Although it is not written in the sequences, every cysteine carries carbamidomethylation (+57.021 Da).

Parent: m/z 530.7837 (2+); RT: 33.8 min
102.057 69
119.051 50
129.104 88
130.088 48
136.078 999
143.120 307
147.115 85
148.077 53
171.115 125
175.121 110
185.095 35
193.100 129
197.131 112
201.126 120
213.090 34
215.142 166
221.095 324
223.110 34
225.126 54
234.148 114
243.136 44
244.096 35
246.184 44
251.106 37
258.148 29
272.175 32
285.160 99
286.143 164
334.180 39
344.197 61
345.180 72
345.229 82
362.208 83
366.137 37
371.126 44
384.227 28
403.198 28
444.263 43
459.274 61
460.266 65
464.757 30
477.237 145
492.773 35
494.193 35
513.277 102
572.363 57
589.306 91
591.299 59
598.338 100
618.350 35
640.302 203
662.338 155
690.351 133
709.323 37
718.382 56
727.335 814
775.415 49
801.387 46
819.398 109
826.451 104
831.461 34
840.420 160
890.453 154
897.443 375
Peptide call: AVDIAM(+15.99)TAPR
Match probability: 0.99
Modifications: oxidation on M6; Chemical formula: C44H77N13O15S; Monoisotopic mass: 1059.5383 Da; Intensity explained: 20%; Organism: Carnobacterium divergens; Residues the ladder does not order: A1-V2, T7-A8
Matched peaks:
102.057 69 ?
119.051 50 ?
129.104 88 ?
130.088 48 ?
136.078 999 ?
143.120 307 a2
147.115 85 ?
148.077 53 ?
171.115 125 b2
175.121 110 y1
185.095 35 ?
193.100 129 ?
197.131 112 ?
201.126 120 ?
213.090 34 ?
215.142 166 ?
221.095 324 ?
223.110 34 ?
225.126 54 ?
234.148 114 ?
243.136 44 ?
244.096 35 ?
246.184 44 ?
251.106 37 ?
258.148 29 a3
272.175 32 y2
285.160 99 ?
286.143 164 b3
334.180 39 ?
344.197 61 ?
345.180 72 ?
345.229 82 ?
362.208 83 ?
366.137 37 ?
371.126 44 ?
384.227 28 ?
403.198 28 ?
444.263 43 y4
459.274 61 ?
460.266 65 ?
464.757 30 ?
477.237 145 ?
492.773 35 ?
494.193 35 ?
513.277 102 ?
572.363 57 ?
589.306 91 ?
591.299 59 y5
598.338 100 y6-CH4SO
618.350 35 ?
640.302 203 ?
662.338 155 y6
690.351 133 ?
709.323 37 ?
718.382 56 ?
727.335 814 ?
775.415 49 y7
801.387 46 ?
819.398 109 ?
826.451 104 y8-CH4SO
831.461 34 ?
840.420 160 ?
890.453 154 y8
897.443 375 ?

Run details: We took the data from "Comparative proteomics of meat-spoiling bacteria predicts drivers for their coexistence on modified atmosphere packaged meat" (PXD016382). Conditions of this sample: material: bacterial cells; medium: meat simulation medium; time: exponential growth phase. Protease used: trypsin. These are HCD spectra acquired on Q Exactive HF-X.